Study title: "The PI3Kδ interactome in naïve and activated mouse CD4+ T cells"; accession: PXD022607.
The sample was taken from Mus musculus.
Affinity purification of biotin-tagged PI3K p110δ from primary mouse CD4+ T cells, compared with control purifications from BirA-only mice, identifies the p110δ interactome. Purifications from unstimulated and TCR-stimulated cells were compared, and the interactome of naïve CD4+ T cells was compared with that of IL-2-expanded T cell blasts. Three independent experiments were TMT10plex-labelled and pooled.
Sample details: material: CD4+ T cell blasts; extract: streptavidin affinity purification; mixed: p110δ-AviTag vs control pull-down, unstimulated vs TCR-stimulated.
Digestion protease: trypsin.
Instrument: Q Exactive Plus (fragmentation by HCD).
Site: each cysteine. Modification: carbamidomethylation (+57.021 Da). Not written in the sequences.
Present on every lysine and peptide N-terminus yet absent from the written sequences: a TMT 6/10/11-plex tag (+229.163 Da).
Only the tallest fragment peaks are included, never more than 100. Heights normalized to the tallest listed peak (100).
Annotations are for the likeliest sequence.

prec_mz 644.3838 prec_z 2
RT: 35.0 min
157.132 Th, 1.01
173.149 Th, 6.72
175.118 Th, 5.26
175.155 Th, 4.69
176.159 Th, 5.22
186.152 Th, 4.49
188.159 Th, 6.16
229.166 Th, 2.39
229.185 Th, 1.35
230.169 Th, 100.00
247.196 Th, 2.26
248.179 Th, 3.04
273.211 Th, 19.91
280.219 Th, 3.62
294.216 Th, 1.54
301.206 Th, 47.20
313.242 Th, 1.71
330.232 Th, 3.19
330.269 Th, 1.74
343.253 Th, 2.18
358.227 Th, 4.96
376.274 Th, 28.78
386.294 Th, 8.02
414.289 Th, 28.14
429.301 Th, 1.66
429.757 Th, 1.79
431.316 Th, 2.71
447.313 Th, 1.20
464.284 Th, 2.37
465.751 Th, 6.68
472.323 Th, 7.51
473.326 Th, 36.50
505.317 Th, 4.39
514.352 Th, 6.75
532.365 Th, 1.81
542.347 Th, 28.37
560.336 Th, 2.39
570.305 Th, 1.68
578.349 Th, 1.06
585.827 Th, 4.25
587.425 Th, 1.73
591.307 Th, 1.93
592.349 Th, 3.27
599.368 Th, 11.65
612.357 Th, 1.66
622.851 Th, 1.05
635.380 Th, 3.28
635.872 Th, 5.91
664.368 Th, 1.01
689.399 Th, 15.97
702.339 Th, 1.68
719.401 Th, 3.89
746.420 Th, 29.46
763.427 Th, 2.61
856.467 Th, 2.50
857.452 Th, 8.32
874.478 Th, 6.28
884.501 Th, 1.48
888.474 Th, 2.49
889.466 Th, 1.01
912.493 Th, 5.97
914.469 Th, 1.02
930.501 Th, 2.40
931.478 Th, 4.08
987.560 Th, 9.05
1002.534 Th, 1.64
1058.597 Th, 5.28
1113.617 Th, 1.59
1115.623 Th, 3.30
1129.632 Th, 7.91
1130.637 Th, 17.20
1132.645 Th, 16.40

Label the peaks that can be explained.
  376.274 y(1) +K
  505.317 y(2) +E
  592.349 y(3) +S
  689.399 y(4) +P
  746.420 y(5) +G
  874.478 y(6) +Q
  987.560 y(7) +L
  301.206 b(1) +A
  414.289 b(2) +L
  542.347 b(3) +Q
  599.368 b(4) +G
  912.493 b(7) +PSE
  856.467 y(6)-18
  857.452 y(6)-17
  273.211 a(1)
  386.294 a(2)
  514.352 a(3)
  884.501 a(7)
  635.380 prec-18(2+)
  635.872 prec-17(2+)
  230.169 tag ion

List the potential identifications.
  ALQGPSEK (99%)

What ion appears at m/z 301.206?
The m/z 301.206 peak is b(1), meaning the first residue (A), charge 1+.

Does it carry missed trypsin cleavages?
It has none.

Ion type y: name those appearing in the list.
y1, y2, y3, y4, y5, y6 and y7.

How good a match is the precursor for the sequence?
Compared with the calculated m/z (644.3873), the error amounts to -5.4 ppm.